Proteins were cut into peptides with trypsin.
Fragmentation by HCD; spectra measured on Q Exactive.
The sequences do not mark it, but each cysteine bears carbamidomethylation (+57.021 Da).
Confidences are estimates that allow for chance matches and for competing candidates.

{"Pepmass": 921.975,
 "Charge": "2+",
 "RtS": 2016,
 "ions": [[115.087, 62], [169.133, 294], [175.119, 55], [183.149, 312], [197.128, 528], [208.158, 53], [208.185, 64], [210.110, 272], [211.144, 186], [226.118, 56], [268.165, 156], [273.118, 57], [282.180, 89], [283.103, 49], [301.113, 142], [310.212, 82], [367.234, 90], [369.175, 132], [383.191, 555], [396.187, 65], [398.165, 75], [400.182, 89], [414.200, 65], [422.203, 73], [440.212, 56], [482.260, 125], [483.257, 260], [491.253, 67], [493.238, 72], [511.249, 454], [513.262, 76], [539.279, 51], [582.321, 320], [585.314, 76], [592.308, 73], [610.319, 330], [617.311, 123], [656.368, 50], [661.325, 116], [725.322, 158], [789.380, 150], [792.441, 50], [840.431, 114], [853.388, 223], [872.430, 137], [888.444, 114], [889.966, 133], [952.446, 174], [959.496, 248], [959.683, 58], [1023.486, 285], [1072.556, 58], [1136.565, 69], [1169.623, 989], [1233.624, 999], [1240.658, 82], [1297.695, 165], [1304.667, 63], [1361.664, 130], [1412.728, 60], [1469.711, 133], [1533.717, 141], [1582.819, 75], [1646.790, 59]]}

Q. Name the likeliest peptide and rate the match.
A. VPIGDGAPIAVQSM[+15.9949]TNTR (prob. 0.99)

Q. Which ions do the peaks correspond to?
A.
* 1233.624 = y(11)
* 1169.623 = y(11)-CH4SO
* 383.191 = PIGD internal
* 197.128 = b(2)
* 511.249 = PIGDGA internal
* 610.319 = b(7)
* 582.321 = a(7)
* 169.133 = a(2)
* 1023.486 = y(9)
* 853.388 = y(7)
* 952.446 = y(8)
* 725.322 = y(6)
* 268.165 = PIG internal
* 789.380 = y(7)-CH4SO
* 301.113 = GDGA internal
* 1533.717 = y(15)
* 872.430 = y(17)^2
* 889.966 = precursor-CH4SO^2
* 1361.664 = y(13)
* 482.260 = b(5)
* 617.311 = y(11)^2
* 661.325 = y(6)-CH4SO
* 888.444 = y(8)-CH4SO
* 840.431 = y(17)-CH4SO^2
* 367.234 = b(4)
* 282.180 = API internal
* 310.212 = b(3)
* 1240.658 = y(12)-CH4SO
* 585.314 = y(11)-CH4SO^2
* 1582.819 = y(16)-CH4SO
* 592.308 = b(7)-H2O
* 1136.565 = y(10)
* 491.253 = y(4)
* 1304.667 = y(12)
* 1646.790 = y(16)
* 226.118 = GAP internal
* 440.212 = PIGDG internal
* 175.119 = y(1)
* 539.279 = b(6)